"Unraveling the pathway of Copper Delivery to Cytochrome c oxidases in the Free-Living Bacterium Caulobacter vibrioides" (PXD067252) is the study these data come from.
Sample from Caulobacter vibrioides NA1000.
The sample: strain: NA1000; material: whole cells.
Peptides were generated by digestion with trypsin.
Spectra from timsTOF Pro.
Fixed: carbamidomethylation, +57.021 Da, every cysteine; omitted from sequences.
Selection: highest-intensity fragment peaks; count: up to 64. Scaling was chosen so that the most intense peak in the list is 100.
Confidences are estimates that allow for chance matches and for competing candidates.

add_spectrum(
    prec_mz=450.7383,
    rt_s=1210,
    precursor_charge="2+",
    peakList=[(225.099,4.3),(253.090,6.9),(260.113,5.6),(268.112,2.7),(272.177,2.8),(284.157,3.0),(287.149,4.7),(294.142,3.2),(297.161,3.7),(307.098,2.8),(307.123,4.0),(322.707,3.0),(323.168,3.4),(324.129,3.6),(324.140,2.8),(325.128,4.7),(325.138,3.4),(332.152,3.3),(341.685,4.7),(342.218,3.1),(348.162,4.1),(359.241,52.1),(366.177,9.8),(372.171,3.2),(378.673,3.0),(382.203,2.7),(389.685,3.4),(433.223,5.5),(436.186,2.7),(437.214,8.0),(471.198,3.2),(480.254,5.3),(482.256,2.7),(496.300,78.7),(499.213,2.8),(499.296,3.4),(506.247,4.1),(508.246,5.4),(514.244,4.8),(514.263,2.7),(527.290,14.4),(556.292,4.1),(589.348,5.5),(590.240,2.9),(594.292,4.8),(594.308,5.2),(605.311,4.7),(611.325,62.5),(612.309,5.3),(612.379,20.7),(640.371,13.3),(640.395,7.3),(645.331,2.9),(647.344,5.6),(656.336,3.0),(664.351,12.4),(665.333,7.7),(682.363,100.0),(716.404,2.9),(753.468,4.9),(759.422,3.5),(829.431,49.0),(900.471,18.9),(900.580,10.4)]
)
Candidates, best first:
1. AFADHLAR [0.99]
Elemental formula: C40H61N13O11; Error: +0.8 ppm; Matched intensity: 63%; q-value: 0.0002; Taxon: Caulobacter vibrioides; Observed mass: 899.462 Da; Residues whose order the peaks leave open: L6-R8
Peak labels: {"y5-H2O^2": 297.161, "int(ADH)": 324.129, "y6^2": 341.685, "y3": 359.241, "int(DHL)": 366.177, "int(ADHL)": 437.214, "int(FADH)": 471.198, "y4": 496.300, "y5": 611.325, "y6-H2O": 664.351, "y6-NH3": 665.333, "y6": 682.363, "y7": 829.431, "parent": 900.471}